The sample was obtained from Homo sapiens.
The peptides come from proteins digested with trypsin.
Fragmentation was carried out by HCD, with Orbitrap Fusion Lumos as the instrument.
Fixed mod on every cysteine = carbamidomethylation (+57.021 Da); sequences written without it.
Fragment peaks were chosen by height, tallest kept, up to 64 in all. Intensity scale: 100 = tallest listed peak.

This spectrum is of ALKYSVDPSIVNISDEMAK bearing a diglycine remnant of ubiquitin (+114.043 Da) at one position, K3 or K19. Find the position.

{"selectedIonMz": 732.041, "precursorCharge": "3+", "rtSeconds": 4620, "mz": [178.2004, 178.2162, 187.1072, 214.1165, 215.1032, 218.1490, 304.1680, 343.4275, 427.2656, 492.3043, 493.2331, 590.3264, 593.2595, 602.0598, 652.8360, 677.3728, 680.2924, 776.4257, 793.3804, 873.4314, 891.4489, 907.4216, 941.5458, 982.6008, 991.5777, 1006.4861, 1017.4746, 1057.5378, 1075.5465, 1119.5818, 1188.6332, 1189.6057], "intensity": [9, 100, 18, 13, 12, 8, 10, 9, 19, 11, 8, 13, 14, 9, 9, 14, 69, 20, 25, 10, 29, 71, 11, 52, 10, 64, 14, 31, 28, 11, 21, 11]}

The ions y6 at 680.2924, b7 at 891.4489 and y9 at 1006.4861 fit K3 and not K19. Localized to K3: ALK[+114.0429]YSVDPSIVNISDEMAK.

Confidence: 99%
Peak annotations: 218.1490 is y2, 593.2595 is y5, 680.2924 is y6, 793.3804 is y7, 907.4216 is y8, 1006.4861 is y9, 1119.5818 is y10, 427.2656 is b3, 590.3264 is b4, 677.3728 is b5, 776.4257 is b6, 891.4489 is b7, 1075.5465 is b9, 1188.6332 is b10, 873.4314 is b7-H2O, 1057.5378 is b9-H2O, 187.1072 is internal SV, 214.1165 is internal VN, 215.1032 is internal VD